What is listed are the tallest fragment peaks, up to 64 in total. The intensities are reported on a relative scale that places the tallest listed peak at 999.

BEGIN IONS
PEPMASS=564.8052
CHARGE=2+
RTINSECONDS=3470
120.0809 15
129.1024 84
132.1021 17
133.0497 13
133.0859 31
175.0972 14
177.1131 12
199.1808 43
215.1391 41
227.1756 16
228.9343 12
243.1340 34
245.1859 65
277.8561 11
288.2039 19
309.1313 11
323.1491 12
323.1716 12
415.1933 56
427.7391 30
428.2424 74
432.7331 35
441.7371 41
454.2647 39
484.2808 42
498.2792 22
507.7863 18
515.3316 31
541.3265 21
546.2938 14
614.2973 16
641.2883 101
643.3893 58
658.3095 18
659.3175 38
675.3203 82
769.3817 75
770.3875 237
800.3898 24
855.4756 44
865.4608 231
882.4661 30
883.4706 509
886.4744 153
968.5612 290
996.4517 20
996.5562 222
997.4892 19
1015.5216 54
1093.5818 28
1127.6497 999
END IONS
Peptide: LEENQRNLL
Reliability: low, 50%
Runners-up: LEDQQNIRL (low, 50%)
Measured neutral mass: 1127.596 Da
Peaks accounted for for the leading candidate:
770.39 b6
886.47 y7
245.19 y2
643.39 y5
1015.52 y8
215.14 a2
243.13 b2
515.33 y4
132.10 y1
227.18 y2-H2O
Probably mixed in: REEPEKIIL [z=2] - b3 415.19, b5 641.29, b6 769.38, b7 882.47

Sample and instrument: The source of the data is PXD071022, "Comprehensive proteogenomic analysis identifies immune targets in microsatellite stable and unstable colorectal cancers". In terms of species, the sample is from Homo sapiens. Experimental condition: material: primary tumor tissue (colon); clinical group: colorectal adenocarcinoma; extract: HLA class I peptides (W6/32 immunoprecipitation). Keep in mind that nobody digested this sample with a protease before measuring it. The instrument used was Orbitrap Ascend.